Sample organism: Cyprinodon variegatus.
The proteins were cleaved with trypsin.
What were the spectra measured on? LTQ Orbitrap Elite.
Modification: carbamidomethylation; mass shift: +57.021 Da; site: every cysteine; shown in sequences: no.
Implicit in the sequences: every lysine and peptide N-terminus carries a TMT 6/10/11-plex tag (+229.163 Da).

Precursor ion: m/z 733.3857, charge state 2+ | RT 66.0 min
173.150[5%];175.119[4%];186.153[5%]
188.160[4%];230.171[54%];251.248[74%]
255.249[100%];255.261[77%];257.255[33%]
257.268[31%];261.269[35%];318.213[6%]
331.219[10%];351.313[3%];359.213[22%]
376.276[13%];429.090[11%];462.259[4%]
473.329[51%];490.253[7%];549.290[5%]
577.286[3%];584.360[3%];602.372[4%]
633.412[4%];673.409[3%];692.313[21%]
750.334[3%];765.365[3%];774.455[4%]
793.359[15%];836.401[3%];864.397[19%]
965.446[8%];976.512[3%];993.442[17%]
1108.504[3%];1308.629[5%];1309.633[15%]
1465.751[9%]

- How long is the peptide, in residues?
  9 residues.

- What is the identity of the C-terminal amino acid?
  That is lysine (K).

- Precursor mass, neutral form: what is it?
  Mass (neutral) 1464.757 Da, computed as (m/z − 1.00728) × 2.

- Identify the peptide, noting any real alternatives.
  EMSDTAEPK, 99%

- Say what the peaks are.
  230.171	cleaved tag
331.219	a1
359.213	b1
376.276	y1
462.259	a2
473.329	y2
490.253	b2
549.290	a3
577.286	b3
584.360	y3-H2O
602.372	y3
673.409	y4
692.313	b4
765.365	a5
774.455	y5
793.359	b5
836.401	a6
864.397	b6
965.446	a7
976.512	y7
993.442	b7

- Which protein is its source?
  Microtubule-associated protein (A0A3Q2FJ64), residues 915 to 923; the same sequence is also encoded elsewhere (other genes: 5).

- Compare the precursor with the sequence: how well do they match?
  Taking 733.3841 as the calculated m/z, the error equals +2.2 ppm.